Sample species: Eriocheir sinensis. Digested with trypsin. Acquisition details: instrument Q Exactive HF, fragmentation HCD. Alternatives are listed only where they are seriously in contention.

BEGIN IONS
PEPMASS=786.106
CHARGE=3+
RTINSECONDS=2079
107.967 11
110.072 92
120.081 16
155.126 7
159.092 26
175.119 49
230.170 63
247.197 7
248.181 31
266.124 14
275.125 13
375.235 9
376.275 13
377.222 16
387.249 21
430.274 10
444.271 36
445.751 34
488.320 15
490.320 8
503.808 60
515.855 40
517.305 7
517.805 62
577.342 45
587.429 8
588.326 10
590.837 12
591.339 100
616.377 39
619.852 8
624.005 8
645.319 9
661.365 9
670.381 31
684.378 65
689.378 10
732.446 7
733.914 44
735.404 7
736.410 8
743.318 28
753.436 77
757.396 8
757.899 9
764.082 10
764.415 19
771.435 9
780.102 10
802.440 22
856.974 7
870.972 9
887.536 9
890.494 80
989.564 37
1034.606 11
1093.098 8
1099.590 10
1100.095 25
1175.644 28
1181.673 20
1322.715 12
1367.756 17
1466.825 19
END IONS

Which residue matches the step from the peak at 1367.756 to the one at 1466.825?
Gap: 99.069 | Match: valine (V) | Residue mass: 99.068

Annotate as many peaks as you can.
175.119: y1 +R
375.235: y3 +TV
488.320: y4 +L
616.377: y5 +Q
753.436: y6 +H
377.222: y6 2+
890.494: y7 +H
445.751: y7 2+
989.564: y8 +V
1175.644: y9 +W
588.326: y9 2+
1322.715: y10 +F
587.429: b1 +[TMT6plex]-K[TMT6plex]
387.249: b3 2+ +GE
887.536: b4 +N
444.271: b4 2+
1034.606: b5 +F
517.805: b5 2+
1181.673: b6 +F
591.339: b6 2+
1367.756: b7 +W
684.378: b7 2+
1466.825: b8 +V
733.914: b8 2+
802.440: b9 2+ +H
870.972: b10 2+ +H
736.410: y6-NH3
780.102: parent-H2O 3+
266.124: int. HQ
275.125: int. HH
110.072: Imm-H
120.081: Imm-F
159.092: Imm-W
230.170: cleaved tag

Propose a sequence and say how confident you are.
[TMT6plex]-K[TMT6plex]GENFFWVHHQLTVR (high)